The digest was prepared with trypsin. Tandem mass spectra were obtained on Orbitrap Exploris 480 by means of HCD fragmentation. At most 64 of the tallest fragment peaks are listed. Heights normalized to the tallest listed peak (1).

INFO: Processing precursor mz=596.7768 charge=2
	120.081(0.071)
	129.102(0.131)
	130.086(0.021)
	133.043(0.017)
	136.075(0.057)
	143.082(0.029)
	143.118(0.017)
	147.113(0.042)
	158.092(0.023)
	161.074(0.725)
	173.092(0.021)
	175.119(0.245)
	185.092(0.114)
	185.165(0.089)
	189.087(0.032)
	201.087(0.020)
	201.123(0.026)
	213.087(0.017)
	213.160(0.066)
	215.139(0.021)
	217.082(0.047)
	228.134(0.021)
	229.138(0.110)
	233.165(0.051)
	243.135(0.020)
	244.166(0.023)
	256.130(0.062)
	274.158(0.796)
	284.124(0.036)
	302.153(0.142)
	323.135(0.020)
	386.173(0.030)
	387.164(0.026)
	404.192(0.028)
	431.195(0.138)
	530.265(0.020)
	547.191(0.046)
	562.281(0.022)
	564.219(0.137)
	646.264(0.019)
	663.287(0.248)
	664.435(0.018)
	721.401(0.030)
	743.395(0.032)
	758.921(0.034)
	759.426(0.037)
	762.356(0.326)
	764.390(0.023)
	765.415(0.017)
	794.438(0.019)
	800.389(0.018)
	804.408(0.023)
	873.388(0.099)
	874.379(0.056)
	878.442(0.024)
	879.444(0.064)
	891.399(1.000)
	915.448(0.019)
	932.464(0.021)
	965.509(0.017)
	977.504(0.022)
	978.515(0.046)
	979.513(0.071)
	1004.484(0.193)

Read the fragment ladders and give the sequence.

The precursor ion at m/z 596.7768 carries charge 2+, so its neutral mass is 1191.539 Da.

The y series is read from the C-terminus and starts from water plus a proton (19.018):
y1 175.119: +156.101 = R
y3 404.192: +229.073 = perhaps D + N (order unknown)
y4 564.219: +160.027 = C(+57.02)
y5 663.287: +99.068 = V
y6 762.356: +99.069 = V
y7 891.399: +129.043 = E
y8 1004.484: +113.085 = L/I
Intact peptide (MH+) less the final y ion: 188.06 = M with the terminal +57.02

b ions, from the N-terminus, starting at a proton (1.007):
b(n) 302.153: +301.146 = unidentified residues
b(n) 431.195: +129.042 = E
b(n) 530.265: +99.070 = V

Combined: [+57.0215]-MLEVVC[+57.0215]{229.073}R. These steps give only the mass of each gap. L = Leu or Ile.

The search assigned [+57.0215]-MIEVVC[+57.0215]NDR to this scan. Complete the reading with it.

229.073 Da is ND, whose residues add up to 229.070.
Calculated mass 1191.538 Da; observed 1191.539 Da.

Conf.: high
Peak labels: immonium C(cam) = 133.043; y1-NH3+ = 158.092; a1+ = 161.074; y1+ = 175.119; internal IE-CO = 215.139; internal IE = 243.135; a2+ = 274.158; b2+ = 302.153; y3-NH3+ = 387.164; y3+ = 404.192; b3+ = 431.195; b4+ = 530.265; y4-NH3+ = 547.191; y4+ = 564.219; y5-NH3+ = 646.264; y5+ = 663.287; y6+ = 762.356; y7-H2O+ = 873.388; y7-NH3+ = 874.379; y7+ = 891.399; y8+ = 1004.484